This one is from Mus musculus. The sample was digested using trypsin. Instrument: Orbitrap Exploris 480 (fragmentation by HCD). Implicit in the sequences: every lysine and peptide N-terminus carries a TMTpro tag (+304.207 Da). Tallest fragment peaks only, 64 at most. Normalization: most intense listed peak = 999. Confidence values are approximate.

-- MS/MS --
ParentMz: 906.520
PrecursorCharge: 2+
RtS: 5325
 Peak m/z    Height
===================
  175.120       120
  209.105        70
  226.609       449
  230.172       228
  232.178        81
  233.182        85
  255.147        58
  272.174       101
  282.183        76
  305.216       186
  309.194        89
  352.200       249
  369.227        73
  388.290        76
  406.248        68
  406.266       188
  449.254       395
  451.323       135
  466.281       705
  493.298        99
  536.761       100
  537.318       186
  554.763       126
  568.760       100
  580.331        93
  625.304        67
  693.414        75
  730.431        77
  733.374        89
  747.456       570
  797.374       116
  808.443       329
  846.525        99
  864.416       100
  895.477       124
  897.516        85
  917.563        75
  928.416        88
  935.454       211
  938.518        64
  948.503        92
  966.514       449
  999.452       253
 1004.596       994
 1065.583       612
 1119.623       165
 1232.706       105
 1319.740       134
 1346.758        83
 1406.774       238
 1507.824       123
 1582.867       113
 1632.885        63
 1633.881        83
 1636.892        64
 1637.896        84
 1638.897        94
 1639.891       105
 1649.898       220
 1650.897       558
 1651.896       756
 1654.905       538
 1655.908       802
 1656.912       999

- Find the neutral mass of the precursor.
  Evaluating 2 × (m/z − 1.00728) gives 1811.025 Da.

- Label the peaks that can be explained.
  - 175.120: y1 +R
- 272.174: y2 +P
- 369.227: y3 +P
- 466.281: y4 +P
- 537.318: y5 +A
- 747.456: y7 +PI
- 846.525: y8 +V
- 917.563: y9 +A
- 1004.596: y10 +S
- 1119.623: y11 +D
- 1232.706: y12 +L
- 1319.740: y13 +S
- 1406.774: y14 +S
- 406.266: b1 +T
- 493.298: b2 +S
- 580.331: b3 +S
- 693.414: b4 +L
- 808.443: b5 +D
- 895.477: b6 +S
- 966.514: b7 +A
- 1065.583: b8 +V
- 1346.758: b11 +PIA
- 255.147: y2-NH3
- 352.200: y3-NH3
- 449.254: y4-NH3
- 730.431: y7-NH3
- 948.503: b7-H2O
- 938.518: a7
- 897.516: p-H2O^2
- 282.183: internal PIA
- 305.216: whole tag

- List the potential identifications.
  TSSLDSAVPIAPPPR (firm)

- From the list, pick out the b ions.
  b1, b2, b3, b4, b5, b6, b7, b8 and b11.

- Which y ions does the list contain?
  y1, y2, y3, y4, y5, y7, y8, y9, y10, y11, y12, y13 and y14.

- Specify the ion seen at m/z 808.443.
  m/z: 808.443 | Ion: b5 | Description: the first 5 residues (TSSLD), charge 1+